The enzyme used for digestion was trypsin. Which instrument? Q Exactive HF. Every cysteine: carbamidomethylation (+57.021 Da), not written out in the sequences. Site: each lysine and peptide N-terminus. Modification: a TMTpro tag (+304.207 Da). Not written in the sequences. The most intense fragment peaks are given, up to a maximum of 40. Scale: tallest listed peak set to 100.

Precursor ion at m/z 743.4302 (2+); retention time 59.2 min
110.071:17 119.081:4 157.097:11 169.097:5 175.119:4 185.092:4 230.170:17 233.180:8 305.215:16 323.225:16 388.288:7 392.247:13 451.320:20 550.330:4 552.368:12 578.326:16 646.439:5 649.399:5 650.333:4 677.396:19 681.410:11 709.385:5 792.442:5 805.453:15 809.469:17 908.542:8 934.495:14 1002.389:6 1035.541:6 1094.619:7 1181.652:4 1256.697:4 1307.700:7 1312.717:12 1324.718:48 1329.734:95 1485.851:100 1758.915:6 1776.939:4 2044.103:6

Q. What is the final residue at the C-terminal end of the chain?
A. Lysine (K)

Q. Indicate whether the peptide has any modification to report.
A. The answer is no.

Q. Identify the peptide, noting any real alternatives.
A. SWVQETK [confident, 99%]

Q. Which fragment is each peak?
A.
451.320  y1
552.368  y2
681.410  y3
809.469  y4
908.542  y5
1094.619  y6
392.247  b1
578.326  b2
677.396  b3
805.453  b4
934.495  b5
1035.541  b6
792.442  y4-17
550.330  a2
649.399  a3
1485.851  precursor
305.215  tag ion

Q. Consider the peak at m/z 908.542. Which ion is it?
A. m/z 908.542 corresponds to y5, i.e. the last 5 residues (VQETK), charge 1+.

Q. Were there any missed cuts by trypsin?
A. The peptide contains none.

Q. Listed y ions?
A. y1, y2, y3, y4, y5 and y6.

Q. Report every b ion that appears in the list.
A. b1, b2, b3, b4, b5 and b6.